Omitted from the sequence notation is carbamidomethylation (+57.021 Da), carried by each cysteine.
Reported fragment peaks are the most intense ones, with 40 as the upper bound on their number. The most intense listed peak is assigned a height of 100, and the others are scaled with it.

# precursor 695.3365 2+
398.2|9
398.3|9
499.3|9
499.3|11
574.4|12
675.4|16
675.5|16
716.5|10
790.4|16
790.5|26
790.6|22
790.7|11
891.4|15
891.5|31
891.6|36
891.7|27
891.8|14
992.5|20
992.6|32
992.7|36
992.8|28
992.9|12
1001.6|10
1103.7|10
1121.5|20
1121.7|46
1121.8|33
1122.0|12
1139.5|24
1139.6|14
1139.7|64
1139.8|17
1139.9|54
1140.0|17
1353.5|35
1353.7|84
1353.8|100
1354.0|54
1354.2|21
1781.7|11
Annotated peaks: 398.3 is b3 | 499.3 is b4 | 574.4 is y5 | 675.4 is y6 | 790.5 is y7 | 891.6 is y8 | 992.7 is y9 | 1001.6 is b9 | 1139.7 is y10
Candidate: SYFTTDTNATIR 90%
Mods: none
Error: +0.9 ppm
Observed mass: 1388.658 Da
Peptide ends: one end was not made by the enzyme

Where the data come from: The study covers Mycoplasmoides genitalium G37 and Mycoplasma mycoides subsp. capri str. GM12. Conditions of this sample: strain: JCVI-Syn3A; material: membrane-enriched cell fraction; genotype: synthetic minimal genome; medium: SP4 medium with 3 mg/mL maltose; time: stationary phase; extract: trypsin/Lys-C digest, C18 cleanup. The peptides come from proteins digested with trypsin. The data come from LTQ Orbitrap Velos Pro. Fragment masses are of low resolution, good to about 0.5 m/z.